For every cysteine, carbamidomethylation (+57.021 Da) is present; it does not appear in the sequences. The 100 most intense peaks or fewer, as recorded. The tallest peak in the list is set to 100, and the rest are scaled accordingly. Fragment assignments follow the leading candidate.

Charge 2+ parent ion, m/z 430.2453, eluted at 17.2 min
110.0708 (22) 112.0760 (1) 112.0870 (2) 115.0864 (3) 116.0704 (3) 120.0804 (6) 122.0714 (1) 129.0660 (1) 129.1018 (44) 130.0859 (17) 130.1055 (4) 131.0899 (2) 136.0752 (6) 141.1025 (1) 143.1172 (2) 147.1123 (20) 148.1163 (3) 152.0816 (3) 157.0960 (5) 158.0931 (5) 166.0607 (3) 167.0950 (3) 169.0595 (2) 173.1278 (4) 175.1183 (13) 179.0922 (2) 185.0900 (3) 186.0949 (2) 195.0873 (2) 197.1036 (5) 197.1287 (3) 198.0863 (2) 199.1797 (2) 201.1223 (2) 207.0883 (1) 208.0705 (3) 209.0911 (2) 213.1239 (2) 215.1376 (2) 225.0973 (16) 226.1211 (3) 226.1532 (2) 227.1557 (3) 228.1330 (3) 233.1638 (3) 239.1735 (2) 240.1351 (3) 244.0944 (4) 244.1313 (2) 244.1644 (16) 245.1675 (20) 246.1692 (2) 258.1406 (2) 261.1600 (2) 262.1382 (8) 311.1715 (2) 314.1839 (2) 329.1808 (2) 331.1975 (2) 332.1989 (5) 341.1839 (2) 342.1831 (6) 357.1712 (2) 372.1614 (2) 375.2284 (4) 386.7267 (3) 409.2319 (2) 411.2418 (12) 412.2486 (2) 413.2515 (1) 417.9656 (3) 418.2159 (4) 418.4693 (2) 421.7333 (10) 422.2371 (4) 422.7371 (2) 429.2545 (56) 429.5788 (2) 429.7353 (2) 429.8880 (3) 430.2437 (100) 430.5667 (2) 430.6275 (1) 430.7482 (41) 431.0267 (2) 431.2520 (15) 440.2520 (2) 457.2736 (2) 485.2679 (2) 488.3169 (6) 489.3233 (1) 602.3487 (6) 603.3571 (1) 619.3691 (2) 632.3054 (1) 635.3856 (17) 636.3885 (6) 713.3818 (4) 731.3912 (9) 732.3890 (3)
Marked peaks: 129.1018 y1-H2O, 130.0859 y1-NH3, 130.1055 y1-H2O iso1, 131.0899 y1-NH3 iso1, 147.1123 y1, 148.1163 y1 iso1, 228.1330 int GGL, 240.1351 b2-H2O, 244.0944 int EGG, 244.1313 y2-H2O, 258.1406 b2, 262.1382 y2, 375.2284 y3, 421.7333 prec-NH3(2+), 422.2371 prec-NH3(2+) iso1, 422.7371 prec-NH3(2+) iso2, 430.2437 prec(2+), 430.7482 prec(2+) iso1, 431.2520 prec(2+) iso2, 457.2736 a5, 485.2679 b5, 488.3169 y4, 489.3233 y4 iso1, 602.3487 y6, 603.3571 y6 iso1, 713.3818 b7, 731.3912 y7, 732.3890 y7 iso1
Best candidate: KEGGLIDK
How sure: 0.99
Next best: none
Mods: none
Monoisotopic mass: 858.4811 Da
Explained intensity: 49%
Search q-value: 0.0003
Protein: Histone acetyltransferase KAT2A (KAT2A, Q92830)
Position in protein: 830-837
Cleavage: one end was not made by the enzyme
Residues whose order the peaks leave open: none

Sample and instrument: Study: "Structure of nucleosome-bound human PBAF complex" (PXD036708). Species of origin: Homo sapiens. Recorded for this sample: strain: Expi293F; material: purified recombinant PBAF complex bound to acetylated nucleosome; treatment: DSS cross-linking with ADP-BeF3. Protease: trypsin. MS/MS on Q Exactive, fragmentation by HCD.